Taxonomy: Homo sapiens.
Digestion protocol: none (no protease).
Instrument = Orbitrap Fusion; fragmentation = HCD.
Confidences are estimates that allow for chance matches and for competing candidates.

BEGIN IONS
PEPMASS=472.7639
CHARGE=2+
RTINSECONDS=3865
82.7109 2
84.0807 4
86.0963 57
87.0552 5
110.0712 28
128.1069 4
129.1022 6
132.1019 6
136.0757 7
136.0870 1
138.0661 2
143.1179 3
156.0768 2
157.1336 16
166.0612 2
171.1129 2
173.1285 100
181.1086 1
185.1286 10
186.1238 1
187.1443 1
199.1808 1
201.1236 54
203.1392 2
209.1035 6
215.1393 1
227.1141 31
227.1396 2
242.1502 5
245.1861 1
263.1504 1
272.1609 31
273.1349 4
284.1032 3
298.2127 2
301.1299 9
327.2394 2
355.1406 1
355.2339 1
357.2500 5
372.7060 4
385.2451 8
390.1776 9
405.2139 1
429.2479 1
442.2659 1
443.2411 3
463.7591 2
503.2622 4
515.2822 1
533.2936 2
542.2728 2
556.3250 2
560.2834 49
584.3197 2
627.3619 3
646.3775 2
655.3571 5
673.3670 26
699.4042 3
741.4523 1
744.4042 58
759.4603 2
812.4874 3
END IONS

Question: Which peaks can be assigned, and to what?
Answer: 86.0963 = immonium L/I | 110.0712 = immonium H | 136.0757 = immonium Y | 143.1179 = internal-IG-CO | 157.1336 = internal-LA-CO | 171.1129 = internal-IG | 173.1285 = a2 | 185.1286 = internal-LA | 201.1236 = b2 | 209.1035 = y2-H2O | 227.1141 = y2 | 242.1502 = internal-AIG | 272.1609 = b3 | 273.1349 = internal-YH-CO | 298.2127 = internal-LAI | 301.1299 = internal-YH | 355.2339 = internal-LAIG | 357.2500 = a4 | 372.7060 = y7^2 | 385.2451 = b4 | 390.1776 = y3 | 429.2479 = y8^2 | 442.2659 = b5 | 463.7591 = prec-H2O^2 | 503.2622 = y4 | 560.2834 = y5 | 673.3670 = y6 | 744.4042 = y7

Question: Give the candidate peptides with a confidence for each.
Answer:
1. SLAIGLYHA - 0.99

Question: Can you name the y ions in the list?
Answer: y2, y3, y4, y5, y6, y7 and y8.